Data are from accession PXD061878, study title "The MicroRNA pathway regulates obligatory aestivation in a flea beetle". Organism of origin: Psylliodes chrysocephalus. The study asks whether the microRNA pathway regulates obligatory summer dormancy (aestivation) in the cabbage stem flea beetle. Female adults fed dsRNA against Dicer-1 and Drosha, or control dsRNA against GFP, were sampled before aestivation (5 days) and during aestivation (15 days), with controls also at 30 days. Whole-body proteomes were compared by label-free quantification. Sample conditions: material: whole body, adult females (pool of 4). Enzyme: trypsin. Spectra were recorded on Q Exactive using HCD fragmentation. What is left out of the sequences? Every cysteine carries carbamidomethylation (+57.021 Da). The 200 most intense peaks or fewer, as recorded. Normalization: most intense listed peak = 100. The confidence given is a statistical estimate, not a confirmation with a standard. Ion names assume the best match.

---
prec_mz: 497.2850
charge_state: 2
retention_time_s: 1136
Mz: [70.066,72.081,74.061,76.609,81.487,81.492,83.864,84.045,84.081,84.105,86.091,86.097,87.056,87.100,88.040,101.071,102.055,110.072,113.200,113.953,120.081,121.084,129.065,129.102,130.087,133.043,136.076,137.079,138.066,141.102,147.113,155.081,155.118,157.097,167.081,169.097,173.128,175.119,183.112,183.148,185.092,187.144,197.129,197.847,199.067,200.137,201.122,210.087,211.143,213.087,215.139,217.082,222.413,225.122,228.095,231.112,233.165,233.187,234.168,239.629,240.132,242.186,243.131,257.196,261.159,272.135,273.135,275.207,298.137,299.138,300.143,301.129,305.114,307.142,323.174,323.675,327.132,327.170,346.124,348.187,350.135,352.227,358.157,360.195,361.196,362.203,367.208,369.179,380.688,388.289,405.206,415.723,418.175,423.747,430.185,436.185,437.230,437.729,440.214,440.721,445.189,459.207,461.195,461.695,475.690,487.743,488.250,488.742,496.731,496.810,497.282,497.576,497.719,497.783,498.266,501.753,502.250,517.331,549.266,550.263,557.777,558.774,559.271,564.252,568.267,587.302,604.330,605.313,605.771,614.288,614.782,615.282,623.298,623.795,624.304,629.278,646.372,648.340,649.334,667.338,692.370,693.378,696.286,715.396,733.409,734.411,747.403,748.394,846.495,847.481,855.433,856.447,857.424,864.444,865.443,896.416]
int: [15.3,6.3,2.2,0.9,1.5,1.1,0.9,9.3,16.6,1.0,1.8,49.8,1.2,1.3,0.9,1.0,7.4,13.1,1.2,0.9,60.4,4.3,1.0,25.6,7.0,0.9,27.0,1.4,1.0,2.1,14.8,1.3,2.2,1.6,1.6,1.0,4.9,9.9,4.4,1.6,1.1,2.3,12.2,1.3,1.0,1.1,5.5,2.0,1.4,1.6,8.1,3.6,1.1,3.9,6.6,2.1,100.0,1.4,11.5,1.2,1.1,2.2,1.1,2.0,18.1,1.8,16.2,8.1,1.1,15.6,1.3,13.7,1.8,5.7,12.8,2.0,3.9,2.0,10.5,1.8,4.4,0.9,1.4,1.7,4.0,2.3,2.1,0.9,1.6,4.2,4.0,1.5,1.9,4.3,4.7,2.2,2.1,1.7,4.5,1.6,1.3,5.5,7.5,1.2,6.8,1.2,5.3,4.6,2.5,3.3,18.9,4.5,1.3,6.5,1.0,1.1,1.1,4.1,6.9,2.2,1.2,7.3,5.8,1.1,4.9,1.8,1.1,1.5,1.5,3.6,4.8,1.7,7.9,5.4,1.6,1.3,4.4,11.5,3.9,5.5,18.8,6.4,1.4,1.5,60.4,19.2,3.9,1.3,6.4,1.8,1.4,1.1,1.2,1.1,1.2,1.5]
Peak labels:
mz,ion
84.045,imm E-H2O
84.081,imm K-NH3
86.097,imm L/I
87.100,imm L/I iso1
102.055,imm E
120.081,imm F
121.084,imm F iso1
129.102,y1-H2O
130.087,y1-NH3
147.113,y1
173.128,internal IS-CO
183.112,internal IS-H2O
201.122,internal IS
215.139,internal EL-CO
217.082,internal SE
225.122,internal EL-H2O
233.165,a2
234.168,a2 iso1
242.186,internal LK
243.131,internal EL
257.196,y2-H2O
261.159,b2
275.207,y2
346.124,internal SEE
348.187,b3
367.208,y6^2
388.289,y3
415.723,b7-NH3^2
423.747,y7^2
459.207,internal ISEE
497.282,precursor^2
497.783,precursor^2 iso1
517.331,y4
646.372,y5
715.396,y6-H2O
733.409,y6
734.411,y6 iso1
846.495,y7
Sequences that fit:
#1 FISEELKK	99%
Chemical formula: C46H76N10O14; Monoisotopic mass: 992.5542 Da; Error: +1.2 ppm; Bond coverage: 7 of 7; Protein match: GTP:AMP phosphotransferase, mitochondrial (Adk3, A0A9P0CI29); Residues: 71-78; Species: Psylliodes chrysocephalus